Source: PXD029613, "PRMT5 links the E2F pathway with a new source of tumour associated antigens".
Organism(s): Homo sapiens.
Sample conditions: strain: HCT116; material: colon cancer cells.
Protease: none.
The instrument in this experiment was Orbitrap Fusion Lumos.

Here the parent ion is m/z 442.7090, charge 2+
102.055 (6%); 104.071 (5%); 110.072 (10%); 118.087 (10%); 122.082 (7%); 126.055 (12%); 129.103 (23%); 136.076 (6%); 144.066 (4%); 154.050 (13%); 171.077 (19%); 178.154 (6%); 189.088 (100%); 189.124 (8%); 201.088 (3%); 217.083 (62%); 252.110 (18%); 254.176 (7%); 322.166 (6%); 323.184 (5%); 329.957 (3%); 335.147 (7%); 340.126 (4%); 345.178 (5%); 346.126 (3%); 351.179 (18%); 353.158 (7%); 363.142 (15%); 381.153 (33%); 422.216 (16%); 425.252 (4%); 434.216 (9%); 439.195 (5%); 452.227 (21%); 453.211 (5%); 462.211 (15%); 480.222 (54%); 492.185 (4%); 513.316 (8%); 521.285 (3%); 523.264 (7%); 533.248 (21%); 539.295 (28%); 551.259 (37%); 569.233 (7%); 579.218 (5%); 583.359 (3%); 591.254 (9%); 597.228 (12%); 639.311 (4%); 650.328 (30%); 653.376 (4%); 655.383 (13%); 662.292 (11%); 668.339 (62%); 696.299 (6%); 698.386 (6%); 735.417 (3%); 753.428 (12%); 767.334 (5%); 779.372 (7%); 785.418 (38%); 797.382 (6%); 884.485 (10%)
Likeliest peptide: SEEGGHVAV - 99%
Formula: C36H57N11O15
Precursor error: -0.1 ppm
Share of listed intensity explained: 48%
Backbone bonds with an ion: 7 of 8
Protein match: 6-phosphofructo-2-kinase/fructose-2,6-bisphosphatase 4 (PFKFB4, Q16877)
Protein positions: 119-127
Species: Homo sapiens
Precursor neutral mass: 883.403 Da
Stretches of unproven order: none
Interpreted peaks:
| m/z | ion |
|---|---|
| 118.087 | y1 +V |
| 189.124 | y2 +A |
| 425.252 | y4 +HV |
| 539.295 | y6 +GG |
| 668.339 | y7 +E |
| 797.382 | y8 +E |
| 217.083 | b2 +SE |
| 346.126 | b3 +E |
| 597.228 | b6 +GGH |
| 696.299 | b7 +V |
| 767.334 | b8 +A |
| 650.328 | y7-H2O |
| 779.372 | y8-H2O |
| 579.218 | b6-H2O |
| 189.088 | a2 |
| 569.233 | a6 |
| 252.110 | int GGH |
| 351.179 | int GGHV |
| 381.153 | int EGGH |
| 102.055 | immonium E |
| 110.072 | immonium H |